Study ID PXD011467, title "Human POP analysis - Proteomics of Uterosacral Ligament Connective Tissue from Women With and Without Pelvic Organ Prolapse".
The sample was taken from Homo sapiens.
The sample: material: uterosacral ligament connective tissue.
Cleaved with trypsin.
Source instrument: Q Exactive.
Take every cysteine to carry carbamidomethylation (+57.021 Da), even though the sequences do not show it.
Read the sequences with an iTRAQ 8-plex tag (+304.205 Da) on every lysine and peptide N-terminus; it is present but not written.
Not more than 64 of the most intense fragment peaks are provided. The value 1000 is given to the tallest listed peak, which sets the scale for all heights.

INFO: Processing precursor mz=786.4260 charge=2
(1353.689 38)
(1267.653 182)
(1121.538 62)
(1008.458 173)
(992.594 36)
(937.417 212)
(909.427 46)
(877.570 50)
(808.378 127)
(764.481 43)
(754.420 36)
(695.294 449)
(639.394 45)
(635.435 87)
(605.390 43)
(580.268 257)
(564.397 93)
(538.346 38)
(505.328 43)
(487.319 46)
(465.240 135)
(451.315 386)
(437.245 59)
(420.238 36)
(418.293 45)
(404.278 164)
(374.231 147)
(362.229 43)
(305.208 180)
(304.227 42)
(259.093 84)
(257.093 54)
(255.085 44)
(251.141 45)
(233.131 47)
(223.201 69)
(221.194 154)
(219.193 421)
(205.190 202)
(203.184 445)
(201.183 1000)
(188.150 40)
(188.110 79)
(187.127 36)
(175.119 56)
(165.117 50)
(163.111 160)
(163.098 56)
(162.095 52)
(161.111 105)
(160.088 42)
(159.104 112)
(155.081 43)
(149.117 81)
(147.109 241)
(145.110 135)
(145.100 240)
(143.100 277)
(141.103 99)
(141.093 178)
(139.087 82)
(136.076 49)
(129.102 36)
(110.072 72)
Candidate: CDDLEALK - 0.99
Theoretical neutral mass: 1570.8486 Da
Error: -7.1 ppm
Intensity explained: 31%
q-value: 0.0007
Source protein: Integrin beta-1 (ITGB1, P05556)
Location: 64-71
Neutral mass: 1570.837 Da
Stretches of unproven order: none
What each peak is: 695.294 -> b3; 451.315 -> y1; 580.268 -> b2; 937.417 -> b5; 305.208 -> whole tag; 1008.458 -> b6; 374.231 -> y4-NH3^2; 465.240 -> b1; 808.378 -> b4; 564.397 -> y2; 635.435 -> y3; 1121.538 -> b7; 437.245 -> a1; 877.570 -> y5; 909.427 -> a5; 764.481 -> y4; 992.594 -> y6